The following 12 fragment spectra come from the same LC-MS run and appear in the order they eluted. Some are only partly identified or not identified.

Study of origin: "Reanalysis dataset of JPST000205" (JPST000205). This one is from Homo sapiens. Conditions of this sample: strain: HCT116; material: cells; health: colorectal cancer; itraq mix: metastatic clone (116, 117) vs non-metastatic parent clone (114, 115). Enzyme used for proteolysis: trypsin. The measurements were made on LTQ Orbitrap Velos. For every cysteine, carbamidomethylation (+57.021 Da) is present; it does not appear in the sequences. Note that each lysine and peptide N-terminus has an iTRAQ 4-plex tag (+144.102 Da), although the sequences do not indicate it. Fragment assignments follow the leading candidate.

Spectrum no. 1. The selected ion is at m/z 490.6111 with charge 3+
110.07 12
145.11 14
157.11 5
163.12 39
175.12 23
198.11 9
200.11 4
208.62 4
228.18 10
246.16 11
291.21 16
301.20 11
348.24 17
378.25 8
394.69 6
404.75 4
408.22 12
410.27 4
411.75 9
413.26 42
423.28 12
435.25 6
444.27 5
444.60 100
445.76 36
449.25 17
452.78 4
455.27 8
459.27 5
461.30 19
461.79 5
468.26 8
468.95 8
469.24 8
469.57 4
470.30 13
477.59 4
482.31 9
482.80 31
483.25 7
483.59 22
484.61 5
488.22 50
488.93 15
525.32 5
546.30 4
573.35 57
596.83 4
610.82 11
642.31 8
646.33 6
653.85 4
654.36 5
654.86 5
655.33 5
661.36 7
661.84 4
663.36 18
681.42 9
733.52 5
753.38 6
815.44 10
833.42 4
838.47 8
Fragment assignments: none
Suggested sequence: no reliable match

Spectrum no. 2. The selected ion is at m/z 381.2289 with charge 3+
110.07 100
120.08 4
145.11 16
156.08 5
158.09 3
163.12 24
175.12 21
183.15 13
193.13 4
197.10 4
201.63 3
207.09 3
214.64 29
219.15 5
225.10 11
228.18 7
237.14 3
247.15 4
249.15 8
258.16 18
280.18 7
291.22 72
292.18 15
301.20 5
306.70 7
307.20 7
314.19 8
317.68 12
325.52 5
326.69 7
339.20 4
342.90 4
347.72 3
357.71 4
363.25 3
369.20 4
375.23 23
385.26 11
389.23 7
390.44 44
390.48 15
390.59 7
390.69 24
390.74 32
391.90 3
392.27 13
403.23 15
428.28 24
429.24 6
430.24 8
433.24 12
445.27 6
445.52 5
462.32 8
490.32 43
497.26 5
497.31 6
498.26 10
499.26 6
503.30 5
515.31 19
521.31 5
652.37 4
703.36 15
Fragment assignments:
110.07,H immonium
291.22,y1
490.32,b3
214.64,y2++
428.28,y2
375.23,precursor-H2O+++
515.31,y3
258.16,y3++
145.11,whole tag
292.18,b1
317.68,y4-H2O++
225.10,internal HS
462.32,a3
314.19,b4++
249.15,y3-H2O++
326.69,y4++
497.31,y3-H2O
120.08,F immonium
197.10,internal HS-CO
357.71,b5++
652.37,y4
363.25,a2
237.14,internal VH
207.09,internal HS-H2O
Suggested sequence: FVVHSHK (medium)

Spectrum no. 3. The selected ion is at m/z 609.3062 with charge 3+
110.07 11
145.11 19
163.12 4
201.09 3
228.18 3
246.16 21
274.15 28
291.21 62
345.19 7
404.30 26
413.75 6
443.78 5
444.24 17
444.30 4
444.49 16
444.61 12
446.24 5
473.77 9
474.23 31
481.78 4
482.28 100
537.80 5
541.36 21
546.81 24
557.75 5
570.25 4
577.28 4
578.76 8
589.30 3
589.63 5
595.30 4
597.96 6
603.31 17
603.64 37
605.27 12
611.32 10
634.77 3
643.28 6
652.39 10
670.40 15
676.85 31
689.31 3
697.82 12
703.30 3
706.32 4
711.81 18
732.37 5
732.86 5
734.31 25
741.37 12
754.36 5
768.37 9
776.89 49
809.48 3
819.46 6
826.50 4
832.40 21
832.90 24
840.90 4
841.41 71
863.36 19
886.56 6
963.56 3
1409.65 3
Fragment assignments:
482.28,y6++
291.21,y1
776.89,y11++
603.64,precursor-NH3+++
676.85,y9++
474.23,b3
274.15,b1
404.30,y2
734.31,b5
546.81,y7++
246.16,a1
541.36,y3
863.36,b6
145.11,whole tag
711.81,b10++
603.31,precursor-H2O+++
670.40,y4
605.27,b4
741.37,y10++
110.07,H immonium
652.39,y4-H2O
611.32,y8++
473.77,y6-NH3++
578.76,b8++
345.19,b2
413.75,y5++
643.28,b9++
446.24,a3
732.86,y10-H2O++ isotope
732.37,y10-H2O++
537.80,y7-H2O++
577.28,a4
570.25,b8-NH3++
826.50,y5
706.32,a5
201.09,internal AE
703.30,b10-NH3++
809.48,y5-NH3
634.77,b9-NH3++
963.56,y6
Suggested sequence: EAEMEEHREHIK (high)
Share of listed intensity explained: 73%
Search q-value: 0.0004
Source protein: Eukaryotic translation initiation factor 4 gamma 1 (EIF4G1, Q04637)

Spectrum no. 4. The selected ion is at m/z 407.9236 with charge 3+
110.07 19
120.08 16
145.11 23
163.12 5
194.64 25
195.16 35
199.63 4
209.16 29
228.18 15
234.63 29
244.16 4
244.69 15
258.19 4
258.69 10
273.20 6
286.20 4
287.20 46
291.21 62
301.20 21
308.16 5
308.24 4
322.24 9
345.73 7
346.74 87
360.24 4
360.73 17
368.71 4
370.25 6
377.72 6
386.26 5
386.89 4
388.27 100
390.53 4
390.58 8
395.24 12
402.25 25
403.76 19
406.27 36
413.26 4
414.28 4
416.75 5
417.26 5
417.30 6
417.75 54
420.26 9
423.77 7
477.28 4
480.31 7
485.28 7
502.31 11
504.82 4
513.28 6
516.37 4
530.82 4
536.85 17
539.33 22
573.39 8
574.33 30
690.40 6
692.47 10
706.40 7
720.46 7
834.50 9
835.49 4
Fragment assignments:
388.27,y2
291.21,y1
417.75,b5++
287.20,b3++
209.16,b1++
194.64,y2++
402.25,precursor-NH3+++
145.11,whole tag
360.73,b4++
120.08,F immonium
502.31,y3
258.69,b2++
692.47,a4
834.50,b5
573.39,b3
706.40,y5
485.28,y3-NH3
720.46,b4
417.30,b1
370.25,y2-H2O
273.20,y1-H2O
835.49,b5 isotope
516.37,b2
Suggested sequence: KVGFNPK (high)
Share of listed intensity explained: 50%
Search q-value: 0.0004
Source protein: Eukaryotic peptide chain release factor GTP-binding subunit ERF3A (GSPT1, P15170)

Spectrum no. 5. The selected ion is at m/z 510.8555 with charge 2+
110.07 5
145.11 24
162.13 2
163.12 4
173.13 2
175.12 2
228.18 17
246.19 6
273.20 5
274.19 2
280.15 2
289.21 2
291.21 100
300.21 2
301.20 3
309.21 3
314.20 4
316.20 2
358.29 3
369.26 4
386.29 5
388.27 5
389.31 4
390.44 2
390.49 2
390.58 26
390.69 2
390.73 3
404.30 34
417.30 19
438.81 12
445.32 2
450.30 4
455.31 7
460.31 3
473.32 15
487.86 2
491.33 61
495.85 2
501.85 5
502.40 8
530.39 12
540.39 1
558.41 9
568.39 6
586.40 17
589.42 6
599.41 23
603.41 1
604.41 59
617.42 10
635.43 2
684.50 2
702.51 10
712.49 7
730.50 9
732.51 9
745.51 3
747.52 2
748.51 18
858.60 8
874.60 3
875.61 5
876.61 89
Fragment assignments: none
Suggested sequence: no confident match

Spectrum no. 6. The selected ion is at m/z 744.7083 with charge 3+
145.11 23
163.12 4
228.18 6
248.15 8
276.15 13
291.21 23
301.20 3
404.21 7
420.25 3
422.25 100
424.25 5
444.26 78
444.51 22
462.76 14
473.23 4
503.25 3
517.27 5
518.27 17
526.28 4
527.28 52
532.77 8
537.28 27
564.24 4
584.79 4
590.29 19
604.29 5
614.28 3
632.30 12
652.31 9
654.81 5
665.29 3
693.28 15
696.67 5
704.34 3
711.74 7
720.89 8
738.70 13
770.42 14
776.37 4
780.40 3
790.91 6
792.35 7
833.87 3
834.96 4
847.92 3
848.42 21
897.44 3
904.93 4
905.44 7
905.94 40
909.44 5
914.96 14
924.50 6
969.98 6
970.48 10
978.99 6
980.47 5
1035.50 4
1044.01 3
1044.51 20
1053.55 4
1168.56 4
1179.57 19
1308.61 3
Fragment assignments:
422.25,y2
527.28,y6++
905.94,b11++
537.28,y3
145.11,whole tag
291.21,y1
848.42,b10++
1179.57,b7
590.29,b7++
518.27,y6-H2O++
693.28,b4
462.76,y5++
770.42,y9++
914.96,y11++
276.15,b1
738.70,precursor-H2O+++
632.30,internal DEKD
970.48,y12-NH3++
652.31,y4
532.77,b6++
720.89,y8++
248.15,a1
404.21,b2
792.35,b5
790.91,b9++
978.99,y12++
924.50,y5
969.98,y12-H2O++
517.27,internal KDE
654.81,b8++
564.24,b3
584.79,y7++
1168.56,y7
1053.55,y6
503.25,internal KDD
1308.61,b8
665.29,a4
Suggested sequence: MQCEVKDEKDDMK (high)
Share of listed intensity explained: 72%
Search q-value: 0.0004
Source protein: Protein LLP homolog (LLPH, Q9BRT6)

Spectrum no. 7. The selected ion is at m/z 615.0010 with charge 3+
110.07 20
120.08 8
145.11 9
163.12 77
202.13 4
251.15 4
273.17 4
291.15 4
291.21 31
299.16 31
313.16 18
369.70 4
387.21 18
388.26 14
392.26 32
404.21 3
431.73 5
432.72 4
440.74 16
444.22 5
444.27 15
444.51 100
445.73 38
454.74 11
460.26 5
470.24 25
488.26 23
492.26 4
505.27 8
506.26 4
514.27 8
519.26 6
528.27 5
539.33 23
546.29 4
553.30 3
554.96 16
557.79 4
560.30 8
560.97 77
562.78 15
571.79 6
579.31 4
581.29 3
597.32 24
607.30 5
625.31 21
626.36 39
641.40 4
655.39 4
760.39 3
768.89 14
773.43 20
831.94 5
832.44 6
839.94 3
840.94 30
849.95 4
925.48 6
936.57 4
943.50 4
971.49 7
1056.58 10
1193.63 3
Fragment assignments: none
Suggested sequence: no confident match

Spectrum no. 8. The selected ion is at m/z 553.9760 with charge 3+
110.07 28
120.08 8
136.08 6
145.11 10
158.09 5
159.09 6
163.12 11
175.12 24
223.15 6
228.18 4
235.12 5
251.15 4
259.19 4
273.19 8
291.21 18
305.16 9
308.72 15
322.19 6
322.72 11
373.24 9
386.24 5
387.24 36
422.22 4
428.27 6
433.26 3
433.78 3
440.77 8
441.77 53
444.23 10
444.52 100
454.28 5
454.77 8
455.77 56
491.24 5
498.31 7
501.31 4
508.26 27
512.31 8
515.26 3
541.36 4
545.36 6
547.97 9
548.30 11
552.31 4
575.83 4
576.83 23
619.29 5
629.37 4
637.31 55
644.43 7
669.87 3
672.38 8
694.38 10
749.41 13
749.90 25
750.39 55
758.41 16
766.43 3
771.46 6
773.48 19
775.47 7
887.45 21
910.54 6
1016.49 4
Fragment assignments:
455.77,b5++
637.31,y4
750.39,y5
387.24,b4++
110.07,H immonium
508.26,y3
175.12,y1
576.83,b7++
887.45,y6
773.48,b4
548.30,precursor-NH3+++
322.72,b3++
145.11,whole tag
694.38,y9++
444.23,y6++
305.16,y2-NH3
547.97,precursor-H2O+++
120.08,F immonium
273.19,b2++
512.31,b6++
644.43,b3
223.15,internal HI-CO
159.09,W immonium
322.19,y2
545.36,b2
910.54,b5
158.09,y1-NH3
619.29,y4-H2O
491.24,y3-NH3
251.15,internal HI
501.31,internal KVE
1016.49,y7
669.87,b8++
Suggested sequence: QKVEHIEWFR (high)
Share of listed intensity explained: 57%
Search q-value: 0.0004
Source protein: Small ribosomal subunit protein mS31 (MRPS31, Q92665)

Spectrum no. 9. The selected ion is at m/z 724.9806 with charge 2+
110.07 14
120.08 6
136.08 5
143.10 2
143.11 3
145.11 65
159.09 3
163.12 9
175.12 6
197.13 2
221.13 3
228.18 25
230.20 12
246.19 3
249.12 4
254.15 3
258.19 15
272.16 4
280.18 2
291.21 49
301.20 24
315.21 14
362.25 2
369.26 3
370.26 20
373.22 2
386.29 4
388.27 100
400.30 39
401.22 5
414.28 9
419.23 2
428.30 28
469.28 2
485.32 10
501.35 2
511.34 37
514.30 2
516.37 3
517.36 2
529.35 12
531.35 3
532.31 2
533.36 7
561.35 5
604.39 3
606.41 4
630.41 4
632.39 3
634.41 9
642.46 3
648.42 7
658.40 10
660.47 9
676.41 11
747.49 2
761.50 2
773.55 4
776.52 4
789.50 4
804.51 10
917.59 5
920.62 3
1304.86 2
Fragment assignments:
388.27,y2
145.11,whole tag
291.21,y1
400.30,a3
511.34,y6++
428.30,b3
370.26,y2-H2O
258.19,b1
315.21,b2
230.20,a1
529.35,b4
676.41,b5
658.40,b5-H2O
660.47,y3
634.41,internal TFLK
648.42,a5
533.36,internal FLK
120.08,F immonium
773.55,y4
789.50,b6
272.16,internal GLT
386.29,internal LK
249.12,internal TF
630.41,internal FLKP
254.15,internal GLT-H2O
642.46,y3-H2O
920.62,y5
531.35,b7++
221.13,internal TF-CO
501.35,a4
419.23,internal GLTF
761.50,a6
Suggested sequence: LGLTFLKPK (high)
Share of listed intensity explained: 74%
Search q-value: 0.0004
Source protein: Tubulin-specific chaperone D (TBCD, Q9BTW9)

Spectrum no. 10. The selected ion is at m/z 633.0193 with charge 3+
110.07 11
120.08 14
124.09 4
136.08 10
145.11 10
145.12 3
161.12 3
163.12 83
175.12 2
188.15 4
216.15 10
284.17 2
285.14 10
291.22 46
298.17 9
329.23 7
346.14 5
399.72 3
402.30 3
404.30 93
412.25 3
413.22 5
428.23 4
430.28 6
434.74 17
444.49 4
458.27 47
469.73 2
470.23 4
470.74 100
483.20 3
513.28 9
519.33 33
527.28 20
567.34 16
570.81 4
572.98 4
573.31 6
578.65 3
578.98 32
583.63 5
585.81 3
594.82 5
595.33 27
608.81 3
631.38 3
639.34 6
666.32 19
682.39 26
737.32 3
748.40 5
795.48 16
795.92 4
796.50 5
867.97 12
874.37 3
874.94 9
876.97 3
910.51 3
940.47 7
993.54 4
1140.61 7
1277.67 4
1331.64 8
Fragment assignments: none
Suggested sequence: none found

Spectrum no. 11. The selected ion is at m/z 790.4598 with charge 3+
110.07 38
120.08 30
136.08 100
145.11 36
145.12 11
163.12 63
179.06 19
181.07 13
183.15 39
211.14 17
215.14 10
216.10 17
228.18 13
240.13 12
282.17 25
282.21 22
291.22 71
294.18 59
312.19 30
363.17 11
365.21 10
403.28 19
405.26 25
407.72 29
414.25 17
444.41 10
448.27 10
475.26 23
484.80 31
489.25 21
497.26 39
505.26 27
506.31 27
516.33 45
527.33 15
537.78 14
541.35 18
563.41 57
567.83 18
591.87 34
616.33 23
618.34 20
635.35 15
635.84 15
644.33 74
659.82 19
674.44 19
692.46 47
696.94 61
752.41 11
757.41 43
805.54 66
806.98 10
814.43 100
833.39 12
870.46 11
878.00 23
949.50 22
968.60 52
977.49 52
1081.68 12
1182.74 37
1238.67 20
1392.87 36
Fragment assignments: none
Suggested sequence: none found

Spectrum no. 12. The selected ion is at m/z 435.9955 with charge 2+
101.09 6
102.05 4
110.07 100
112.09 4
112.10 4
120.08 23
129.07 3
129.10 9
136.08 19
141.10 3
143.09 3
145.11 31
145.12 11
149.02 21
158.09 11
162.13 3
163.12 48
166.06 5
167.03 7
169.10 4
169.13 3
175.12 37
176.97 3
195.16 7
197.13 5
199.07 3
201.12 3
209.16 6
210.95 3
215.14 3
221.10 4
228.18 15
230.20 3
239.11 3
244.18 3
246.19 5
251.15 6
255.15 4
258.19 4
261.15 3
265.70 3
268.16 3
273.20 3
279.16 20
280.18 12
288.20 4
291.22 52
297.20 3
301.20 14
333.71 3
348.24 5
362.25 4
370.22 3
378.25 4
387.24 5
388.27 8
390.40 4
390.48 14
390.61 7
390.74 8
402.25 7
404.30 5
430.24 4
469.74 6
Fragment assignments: none
Suggested sequence: unassigned